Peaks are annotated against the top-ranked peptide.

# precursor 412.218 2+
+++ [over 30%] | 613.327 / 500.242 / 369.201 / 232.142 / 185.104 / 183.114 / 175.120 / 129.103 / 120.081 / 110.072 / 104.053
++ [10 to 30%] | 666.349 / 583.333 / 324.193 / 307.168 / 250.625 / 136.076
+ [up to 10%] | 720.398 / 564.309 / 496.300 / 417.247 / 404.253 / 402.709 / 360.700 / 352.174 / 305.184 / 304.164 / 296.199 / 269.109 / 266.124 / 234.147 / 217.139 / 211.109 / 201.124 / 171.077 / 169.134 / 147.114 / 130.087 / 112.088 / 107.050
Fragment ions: y1 +R at 175.120 | y2 +G at 232.142 | y3 +H at 369.201 | y4 +M at 500.242 | y4++ at 250.625 | y5 +L at 613.327 | y5++ at 307.168 | b2 +(pyro)-QV at 211.109 | b3 +L at 324.193 | y3-NH3 at 352.174 | a2 at 183.114 | a3 at 296.199 | int MH at 269.109 | immonium M at 104.053 | immonium H at 110.072 | immonium R-NH3 at 112.088
Interpretation: (pyro)-QVLMHGR (prob. 99%)
Chemical formula: C35H58N12O9S; Calculated monoisotopic mass: 822.4170 Da; Explained intensity: 69%; Protein's organism: Saccharomyces cerevisiae

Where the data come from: Material from Saccharomyces cerevisiae was analysed. Recorded for this sample: material: mitochondria; genotype: fmp40 deletion; method: Orbitrap Exploris 480, DDA positive mode. Enzymatic digestion was performed using trypsin. The technique used to fragment the peptides was HCD.